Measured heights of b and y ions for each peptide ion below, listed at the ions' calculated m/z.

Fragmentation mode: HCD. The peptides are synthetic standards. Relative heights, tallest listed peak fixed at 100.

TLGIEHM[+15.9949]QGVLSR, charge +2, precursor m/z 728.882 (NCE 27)
175.119(8) y1
215.139(17) b2
262.151(12) y2
272.160(29) b3
375.235(12) y3
385.245(8) b4
472.243(21) y8++
514.287(4) b5
531.325(8) y5
536.764(12) y9++
593.306(17) y10++
621.817(100) y11++
651.346(12) b6
659.383(17) y6
678.359(12) y12++
798.381(8) b7
806.419(21) y7
926.440(4) b8
943.478(33) y8
1072.520(33) y9
1082.530(12) b10
1195.614(8) b11
1242.626(12) y11

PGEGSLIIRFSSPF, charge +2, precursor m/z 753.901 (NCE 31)
155.081(22) b2
263.139(100) y2
284.124(27) b3
341.146(14) b4
350.171(16) y3
428.178(7) b5
462.269(4) b9++
535.803(2) b10++
541.262(9) b6
579.319(6) b11++
622.835(12) b12++
654.346(15) b7
671.362(4) b13++
740.373(19) y6
767.430(5) b8
853.457(35) y7
923.531(7) b9
966.541(30) y8
1079.625(19) y9
1157.631(11) b11
1166.657(11) y10
1223.678(25) y11
1244.663(39) b12
1352.721(10) y12
1409.742(26) y13

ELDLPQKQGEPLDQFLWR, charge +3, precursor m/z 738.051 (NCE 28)
175.119(10) y1
243.134(13) b2
358.161(45) b3
361.198(16) y2
471.245(8) b4
474.282(13) y3
505.269(2) b9++
537.790(98) y8++
568.298(1) b5
569.791(3) b10++
618.317(3) b11++
621.351(21) y4
696.356(2) b6
732.372(7) b13++
749.409(29) y5
758.899(15) y12++
822.928(2) y13++
824.451(2) b7
864.436(55) y6
869.936(1) b15++
871.455(100) y14++
927.997(12) y15++
952.510(3) b8
977.520(22) y7
985.510(26) y16++
1009.531(5) b9
1042.052(1) y17++
1074.573(95) y8
1138.574(31) b10
1203.616(2) y9
1260.637(11) y10
1388.696(6) y11
1516.791(2) y12

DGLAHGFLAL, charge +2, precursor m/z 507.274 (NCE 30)
132.102(100) y1
173.056(2) b2
203.139(68) y2
286.140(4) b3
316.223(1) y3
349.666(3) b7++
406.208(5) b8++
441.727(2) b9++
494.236(17) b5
551.257(16) b6
657.372(1) y6
698.326(73) b7
728.409(4) y7
811.410(96) b8
882.447(62) b9

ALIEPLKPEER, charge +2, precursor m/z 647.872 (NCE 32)
175.119(6) y1
185.128(29) b2
298.213(20) b3
304.162(14) y2
329.680(3) y5++
427.255(5) b4
434.748(43) y7++
499.269(8) y8++
524.308(1) b5
530.257(31) y4
555.811(11) y9++
612.353(4) y10++
658.352(11) y5
771.436(7) y6
868.489(100) y7
991.582(2) b9
997.531(28) y8
1110.615(11) y9

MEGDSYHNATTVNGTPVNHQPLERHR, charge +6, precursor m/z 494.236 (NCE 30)
175.119(19) y1
234.643(1) y3++
261.090(22) b2
312.178(5) y2
318.112(2) b3
358.197(1) y8+++
396.211(5) y9+++
404.233(15) y6++
429.234(4) y10+++
433.139(3) b4
461.585(81) y11+++
467.672(4) b8++
468.262(9) y7++
495.267(35) y12+++
503.190(6) b9++
514.275(3) y13+++
536.792(21) y8++
552.289(5) y14+++
553.714(3) b10++
585.312(9) y15+++
593.813(44) y9++
604.238(1) b11++
643.347(24) y10++
691.874(100) y11++
739.304(2) b14++
742.397(5) y12++
770.908(5) y13++
807.458(4) y6
827.930(2) y14++
1005.373(4) b9
1106.421(3) b10

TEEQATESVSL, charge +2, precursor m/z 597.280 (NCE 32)
132.102(44) y1
219.134(100) y2
231.098(14) b2
360.140(9) b3
488.199(8) b4
559.236(19) b5
789.326(5) b7
876.358(6) b8

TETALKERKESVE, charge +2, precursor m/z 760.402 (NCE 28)
148.060(3) y1
231.098(16) b2
247.129(5) y2
332.145(9) b3
403.182(13) b4
463.203(3) y4
502.772(3) y8++
516.266(8) b5
529.304(4) b9++
559.314(7) y9++
591.298(4) y5
593.825(27) b10++
594.833(10) y10++
637.341(22) b11++
645.357(56) y11++
686.875(100) b12++
709.878(4) y12++
747.400(12) y6
773.404(7) b7
876.442(19) y7
1004.537(22) y8
1057.600(4) b9
1117.621(13) y9
1188.658(8) y10
1289.706(9) y11

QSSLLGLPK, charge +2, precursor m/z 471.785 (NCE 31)
147.113(8) y1
216.098(5) b2
244.166(100) y2
357.250(5) y3
414.271(42) y4
527.355(41) y5
640.439(8) y6
727.471(16) y7
814.503(8) y8